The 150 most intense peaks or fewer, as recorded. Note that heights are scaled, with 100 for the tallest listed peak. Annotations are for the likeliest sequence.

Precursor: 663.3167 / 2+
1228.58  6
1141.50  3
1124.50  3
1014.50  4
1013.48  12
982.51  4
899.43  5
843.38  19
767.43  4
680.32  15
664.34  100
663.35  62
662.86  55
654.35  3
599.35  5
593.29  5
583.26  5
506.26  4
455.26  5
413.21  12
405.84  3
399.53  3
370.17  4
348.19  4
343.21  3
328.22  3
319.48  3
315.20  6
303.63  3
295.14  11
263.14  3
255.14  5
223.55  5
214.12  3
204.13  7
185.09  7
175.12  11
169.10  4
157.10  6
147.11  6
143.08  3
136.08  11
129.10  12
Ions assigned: y1 +K = 147.11, y2 +G = 204.13, y4 +GS = 348.19, y6 +SA = 506.26, y7 +S = 593.29, y8 +S = 680.32, y9 +Y = 843.38, y11 +GL = 1013.48, y13 +SQ = 1228.58, b2 +PS = 185.09, b4 +QG = 370.17, y1-H2O = 129.10, y12-NH3 = 1124.50, b3-H2O = 295.14, a2 = 157.10, Imm-Y = 136.08
Call: PSQGLYSSSAGSGK, probability 99%
PTMs: none; Molecular formula: C55H88N16O22; Matched intensity: 29%; Cleavages seen: 11 of 13; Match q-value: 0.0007; Protein match: E3 ubiquitin-protein ligase UBR5 (Ubr5, Q80TP3); Position in protein: 2064-2077; Organism: Mus musculus; Neutral mass: 1324.619 Da; Order not fixed by the main ion series: S9-A10, G11-S12

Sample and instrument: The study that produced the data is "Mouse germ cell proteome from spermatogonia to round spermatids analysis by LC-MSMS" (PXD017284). Source organism: Mus musculus. Recorded for this sample: material: male germ cells; fraction: fraction 3. Digest: trypsin. Note that the data were acquired on Q Exactive HF with HCD fragmentation.